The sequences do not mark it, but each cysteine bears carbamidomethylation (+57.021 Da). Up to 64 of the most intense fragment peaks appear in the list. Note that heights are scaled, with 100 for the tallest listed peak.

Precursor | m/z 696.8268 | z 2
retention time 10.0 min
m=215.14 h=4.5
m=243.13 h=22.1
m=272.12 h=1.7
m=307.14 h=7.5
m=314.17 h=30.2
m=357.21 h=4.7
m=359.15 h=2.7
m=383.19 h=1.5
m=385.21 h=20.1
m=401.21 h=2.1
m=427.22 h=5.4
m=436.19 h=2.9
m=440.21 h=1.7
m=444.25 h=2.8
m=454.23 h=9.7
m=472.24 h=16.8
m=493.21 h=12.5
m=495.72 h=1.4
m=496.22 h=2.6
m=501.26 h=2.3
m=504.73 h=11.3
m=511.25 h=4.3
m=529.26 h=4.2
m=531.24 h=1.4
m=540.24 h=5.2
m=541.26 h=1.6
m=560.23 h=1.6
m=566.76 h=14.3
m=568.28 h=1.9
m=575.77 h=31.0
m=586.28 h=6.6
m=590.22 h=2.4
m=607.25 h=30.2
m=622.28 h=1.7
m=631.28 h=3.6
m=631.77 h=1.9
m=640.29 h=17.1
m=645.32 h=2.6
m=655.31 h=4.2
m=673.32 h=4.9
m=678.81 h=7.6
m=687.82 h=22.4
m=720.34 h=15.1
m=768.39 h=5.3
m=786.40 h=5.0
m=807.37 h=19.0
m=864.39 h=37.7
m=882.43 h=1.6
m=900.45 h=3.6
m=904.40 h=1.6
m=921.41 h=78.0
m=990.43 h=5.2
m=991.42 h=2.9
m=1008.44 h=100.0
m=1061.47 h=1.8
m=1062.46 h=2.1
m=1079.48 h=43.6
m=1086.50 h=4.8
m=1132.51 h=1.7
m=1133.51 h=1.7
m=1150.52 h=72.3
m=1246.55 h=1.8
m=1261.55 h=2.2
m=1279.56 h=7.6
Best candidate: IEAASGGSINGECK
ID confidence: 99%
Error: +2.8 ppm
Matched intensity: 96%
Backbone bonds with an ion: 13 of 13
Order taken from the database: none
Fragment annotation: {"1008.44": "y10", "921.41": "y9", "1150.52": "y12", "1079.48": "y11", "864.39": "y8", "575.77": "y12++", "607.25": "y5", "314.17": "b3", "687.82": "precursor-H2O++", "243.13": "b2", "385.21": "b4", "807.37": "y7", "640.29": "y13++", "472.24": "b5", "720.34": "y6", "566.76": "y12-H2O++", "493.21": "y4", "504.73": "y10++", "454.23": "b5-H2O", "1279.56": "y13", "307.14": "y2", "586.28": "b7", "768.39": "b9-H2O", "540.24": "y11++", "990.43": "y10-H2O", "786.40": "b9", "673.32": "b8", "1086.50": "b12", "357.21": "a4", "215.14": "a2", "511.25": "b6-H2O", "529.26": "b6", "655.31": "b8-H2O", "900.45": "b10", "631.28": "y13-H2O++", "436.19": "y3", "991.42": "y10-NH3", "444.25": "a5", "496.22": "y10-NH3++", "645.32": "a8", "590.22": "y5-NH3", "1261.55": "y13-H2O", "1062.46": "y11-NH3", "631.77": "y13-NH3++", "568.28": "b7-H2O", "1061.47": "y11-H2O", "1246.55": "b13", "1133.51": "y12-NH3", "1132.51": "y12-H2O", "272.12": "EAA internal", "882.43": "b10-H2O", "904.40": "y9-NH3", "495.72": "y10-H2O++", "531.24": "y11-H2O++"}

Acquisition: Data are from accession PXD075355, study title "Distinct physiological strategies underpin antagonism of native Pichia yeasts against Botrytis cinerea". The study covers Pichia kudriavzevii and Pichia kluyveri. The peptides result from digestion with trypsin. These spectra were measured on timsTOF Pro.